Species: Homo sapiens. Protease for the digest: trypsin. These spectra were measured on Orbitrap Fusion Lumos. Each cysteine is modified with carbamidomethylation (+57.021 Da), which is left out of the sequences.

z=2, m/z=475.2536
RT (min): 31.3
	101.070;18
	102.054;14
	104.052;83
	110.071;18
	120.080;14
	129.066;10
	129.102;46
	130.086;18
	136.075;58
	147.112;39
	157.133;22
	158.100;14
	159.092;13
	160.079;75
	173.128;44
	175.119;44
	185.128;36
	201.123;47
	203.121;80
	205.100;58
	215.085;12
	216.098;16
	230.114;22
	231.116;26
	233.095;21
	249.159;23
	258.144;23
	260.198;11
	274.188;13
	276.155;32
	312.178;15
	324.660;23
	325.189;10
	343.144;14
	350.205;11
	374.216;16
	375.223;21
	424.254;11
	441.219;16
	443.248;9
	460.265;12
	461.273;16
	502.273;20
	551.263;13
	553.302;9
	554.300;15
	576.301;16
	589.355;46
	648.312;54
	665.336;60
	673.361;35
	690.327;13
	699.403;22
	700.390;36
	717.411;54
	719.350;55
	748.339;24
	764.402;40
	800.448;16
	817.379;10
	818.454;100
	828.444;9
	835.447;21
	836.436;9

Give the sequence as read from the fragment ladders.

Precursor record: m/z 475.2536 | charge 2+ | neutral mass 948.493 Da.

The y-ion series, read from the C-terminus, with a start of 19.018 (water plus a proton):
y1 147.112: +128.094 = K
y2 276.155: +129.043 = E
y3 375.223: +99.068 = V
y5 589.355: +214.132 = a gap that fits L/I + T (order open)
y6 717.411: +128.056 = Q
y7 818.454: +101.043 = T
From the final y ion to the whole peptide (MH+): 131.05 = M

The steps fix MTQ[214.132]VEK, where a mass stands for residues that they leave open.

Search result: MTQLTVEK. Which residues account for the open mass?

LT weighs 214.132, for the gap of 214.132.
Calculated mass 948.495 Da; observed 948.493 Da.

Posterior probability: 99%
Fragment matches: imm. Q at 101.07, imm. E at 102.05, imm. M at 104.05, y1-H2O at 129.10, y1-NH3 at 130.09, y1 at 147.11, a2 at 205.10, b2-H2O at 215.09, b2 at 233.10, y2-H2O at 258.14, y2 at 276.16, b3-H2O at 343.14, y6-H2O^2+ at 350.21, y3 at 375.22, internal-LTVE at 443.25, y5 at 589.36, y6-H2O at 699.40, y6-NH3 at 700.39, y6 at 717.41, y7-H2O at 800.45, y7 at 818.45
Probably mixed in: LAVYQAGAR (2+), giving y1 at 175.12, b2 at 185.13, y4 at 374.22, y5 at 502.27, y6 at 665.34, y7 at 764.40